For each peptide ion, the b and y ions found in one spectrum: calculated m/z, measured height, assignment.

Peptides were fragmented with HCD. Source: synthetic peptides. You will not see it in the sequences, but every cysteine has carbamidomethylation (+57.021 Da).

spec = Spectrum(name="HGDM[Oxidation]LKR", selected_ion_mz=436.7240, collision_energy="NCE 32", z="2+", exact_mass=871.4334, productMz=np.array([175.119, 195.088, 303.214, 310.115, 368.195, 416.298, 457.150, 563.333, 570.234, 678.360, 698.329, 735.382]), rel=np.array([98, 75, 8, 38, 10, 10, 8, 22, 10, 22, 10, 100]), ann=["y1", "b2", "y2", "b3", "y6++", "y3", "b4", "y4", "b5", "y5", "b6", "y6"])

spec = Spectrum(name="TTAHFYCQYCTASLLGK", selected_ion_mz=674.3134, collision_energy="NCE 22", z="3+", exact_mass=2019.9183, productMz=np.array([147.113, 203.103, 204.134, 317.218, 345.213, 411.199, 425.229, 430.302, 441.184, 505.213, 506.760, 517.334, 558.267, 570.790, 586.745, 588.372, 650.805, 666.760, 689.419, 717.284, 721.330, 752.803, 796.319, 805.871, 849.450, 852.861, 881.361, 909.403, 909.919, 960.443, 1009.420, 1012.513, 1140.572, 1172.483]), rel=np.array([3, 4, 27, 10, 4, 3, 22, 5, 11, 51, 20, 20, 6, 4, 51, 32, 9, 15, 79, 4, 18, 3, 3, 2, 100, 2, 17, 3, 8, 2, 47, 36, 5, 18]), ann=["y1", "b2", "y2", "y3", "y7++", "b4", "y8++", "y4", "b7++", "b8++", "y9++", "y5", "b5", "y10++", "b9++", "y6", "y11++", "b10++", "y7", "b11++", "b6", "b12++", "b13++", "y13++", "y8", "b14++", "b7", "b15++", "y15++", "y16++", "b8", "y9", "y10", "b9"])

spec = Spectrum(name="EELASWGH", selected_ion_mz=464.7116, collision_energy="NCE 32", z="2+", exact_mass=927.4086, productMz=np.array([156.077, 213.098, 259.092, 335.669, 372.177, 399.178, 486.210, 557.247, 670.331]), rel=np.array([94, 100, 37, 3, 2, 39, 85, 78, 29]), ann=["y1", "y2", "b2", "y6++", "b3", "y3", "y4", "y5", "y6"])

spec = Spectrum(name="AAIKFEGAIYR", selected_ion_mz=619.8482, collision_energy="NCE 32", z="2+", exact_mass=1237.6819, productMz=np.array([143.081, 175.119, 256.166, 338.182, 384.261, 451.266, 492.269, 522.303, 531.329, 548.811, 579.325, 584.330, 660.372, 708.367, 788.430, 855.436, 983.531, 1096.615]), rel=np.array([4, 9, 4, 3, 2, 2, 29, 2, 6, 7, 26, 4, 2, 37, 1, 100, 40, 5]), ann=["b2", "y1", "b3", "y2", "b4", "y3", "y8++", "y4", "b5", "y9++", "y5", "y10++", "b6", "y6", "b8", "y7", "y8", "y9"])

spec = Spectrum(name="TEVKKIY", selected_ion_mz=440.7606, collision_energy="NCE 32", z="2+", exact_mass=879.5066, productMz=np.array([182.081, 231.098, 276.181, 295.165, 325.715, 330.166, 350.224, 390.237, 423.260, 458.261, 551.355, 586.356, 650.424, 699.440, 779.466]), rel=np.array([74, 100, 1, 11, 16, 12, 6, 7, 41, 3, 39, 19, 41, 24, 7]), ann=["y1", "b2", "y4++", "y2", "y5++", "b3", "b6++", "y6++", "y3", "b4", "y4", "b5", "y5", "b6", "y6"])

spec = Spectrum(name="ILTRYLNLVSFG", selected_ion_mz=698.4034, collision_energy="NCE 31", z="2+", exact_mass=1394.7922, productMz=np.array([223.108, 227.175, 310.140, 409.208, 437.761, 484.324, 494.303, 543.837, 587.353, 641.861, 647.388, 760.472, 874.515, 987.599, 1086.667, 1169.631, 1173.699, 1282.715]), rel=np.array([74, 11, 36, 4, 25, 5, 21, 3, 11, 8, 5, 16, 67, 83, 100, 10, 55, 3]), ann=["y2", "b2", "y3", "y4", "b7++", "b4", "b8++", "b9++", "b10++", "y11++", "b5", "b6", "b7", "b8", "b9", "y10", "b10", "y11"])

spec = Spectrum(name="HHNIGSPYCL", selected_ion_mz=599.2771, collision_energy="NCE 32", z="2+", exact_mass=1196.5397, productMz=np.array([132.102, 275.125, 280.140, 292.133, 323.656, 372.183, 389.168, 453.714, 455.196, 502.252, 533.730, 552.249, 559.274, 639.281, 646.306, 743.358, 906.422, 1066.452]), rel=np.array([7, 33, 4, 100, 12, 26, 13, 6, 6, 23, 4, 28, 14, 2, 78, 4, 68, 3]), ann=["y1", "b2", "b5++", "y2", "b6++", "b7++", "b3", "b8++", "y3", "b4", "b9++", "y4", "b5", "y5", "b6", "b7", "b8", "b9"])

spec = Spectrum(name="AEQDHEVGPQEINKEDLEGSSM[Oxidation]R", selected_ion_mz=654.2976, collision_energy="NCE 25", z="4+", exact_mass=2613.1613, productMz=np.array([175.119, 201.087, 205.097, 248.613, 277.124, 322.154, 329.146, 341.645, 355.641, 398.187, 405.175, 409.186, 433.686, 444.173, 482.212, 496.218, 546.241, 553.240, 581.231, 583.609, 584.269, 602.616, 607.275, 610.763, 635.639, 641.291, 644.969, 667.305, 678.653, 682.282, 687.984, 697.833, 706.991, 710.274, 724.326, 762.354, 762.682, 788.374, 795.367, 805.368, 809.342, 826.383, 848.382, 852.895, 866.364, 874.910, 903.420, 910.393, 952.955, 966.950, 1031.472, 1039.436, 1059.982, 1091.475, 1220.518, 1333.602, 1447.645]), rel=np.array([2, 12, 2, 5, 8, 4, 1, 6, 1, 4, 2, 15, 3, 1, 8, 16, 24, 100, 2, 45, 23, 12, 14, 32, 7, 33, 4, 6, 2, 36, 8, 35, 2, 10, 3, 51, 4, 1, 3, 17, 46, 11, 4, 5, 48, 5, 7, 65, 4, 37, 9, 4, 2, 3, 6, 2, 1]), ann=["y1", "b2", "y3++", "y4++", "y5++", "y2", "b3", "y6++", "b6++", "y7++", "b7++", "y3", "b8++", "b4", "b9++", "y4", "b10++", "y5", "b5", "y15+++", "y10++", "y16+++", "b16+++", "b11++", "y17+++", "y11++", "b17+++", "b12++", "y18+++", "y6", "b18+++", "y12++", "b19+++", "b6", "b13++", "y13++", "y20+++", "b14++", "y7", "y21+++", "b7", "y14++", "y22+++", "b15++", "b8", "y15++", "y16++", "y8", "y17++", "b17++", "b18++", "y9", "b19++", "b10", "b11", "b12", "b13"])

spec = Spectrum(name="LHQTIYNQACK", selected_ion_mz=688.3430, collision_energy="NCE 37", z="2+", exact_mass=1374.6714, productMz=np.array([147.113, 251.150, 307.143, 378.181, 379.209, 480.257, 506.239, 593.341, 620.282, 631.801, 756.404, 783.345, 870.447, 896.429, 997.477, 1125.536]), rel=np.array([8, 100, 34, 17, 18, 8, 9, 4, 16, 4, 3, 19, 2, 7, 13, 9]), ann=["y1", "b2", "y2", "y3", "b3", "b4", "y4", "b5", "y5", "y10++", "b6", "y6", "b7", "y7", "y8", "y9"])

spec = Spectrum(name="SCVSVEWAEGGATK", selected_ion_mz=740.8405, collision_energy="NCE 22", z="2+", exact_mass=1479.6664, productMz=np.array([147.113, 248.070, 248.160, 319.198, 347.138, 376.219, 433.241, 434.170, 533.239, 562.283, 617.309, 633.320, 662.281, 697.324, 819.400, 848.361, 919.398, 948.442, 1047.510, 1134.543, 1162.483, 1233.611]), rel=np.array([4, 78, 7, 3, 47, 5, 18, 18, 9, 21, 7, 36, 16, 5, 59, 6, 6, 95, 31, 100, 2, 49]), ann=["y1", "b2", "y2", "y3", "b3", "y4", "y5", "b4", "b5", "y6", "y12++", "y7", "b6", "y13++", "y8", "b7", "b8", "y9", "y10", "y11", "b11", "y12"])

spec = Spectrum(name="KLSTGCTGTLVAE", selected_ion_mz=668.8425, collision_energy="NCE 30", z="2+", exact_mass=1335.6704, productMz=np.array([148.060, 219.098, 242.186, 318.166, 329.218, 430.266, 453.721, 510.263, 559.797, 595.316, 647.318, 748.366, 805.387, 906.435, 907.419, 1019.519, 1118.587, 1189.625]), rel=np.array([70, 100, 5, 10, 3, 2, 11, 13, 9, 4, 5, 4, 5, 39, 10, 80, 41, 7]), ann=["y1", "y2", "b2", "y3", "b3", "b4", "b9++", "b10++", "b11++", "b12++", "b6", "b7", "b8", "b9", "y9", "b10", "b11", "b12"])

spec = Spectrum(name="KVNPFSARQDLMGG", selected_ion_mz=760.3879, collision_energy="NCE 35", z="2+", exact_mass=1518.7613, productMz=np.array([133.061, 228.171, 264.101, 342.214, 572.299, 586.335, 589.785, 628.841, 694.361, 722.872, 776.372, 847.409, 934.441, 1081.510, 1143.591, 1178.562, 1256.675, 1292.605, 1391.674]), rel=np.array([8, 16, 14, 28, 34, 3, 6, 9, 8, 3, 6, 12, 30, 16, 6, 100, 3, 50, 17]), ann=["y2", "b2", "y3", "b3", "b10++", "b5", "y11++", "b11++", "b12++", "b13++", "y7", "y8", "y9", "y10", "b10", "y11", "b11", "y12", "y13"])

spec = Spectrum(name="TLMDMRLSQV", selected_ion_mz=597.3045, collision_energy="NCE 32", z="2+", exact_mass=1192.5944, productMz=np.array([118.086, 215.139, 246.145, 333.177, 602.362, 733.403, 748.348, 848.429, 861.432, 948.464, 979.470, 1076.523, 1092.554]), rel=np.array([2, 35, 2, 1, 4, 43, 5, 39, 3, 6, 100, 4, 3]), ann=["y1", "b2", "y2", "y3", "y5", "y6", "b6", "y7", "b7", "b8", "y8", "b9", "y9"])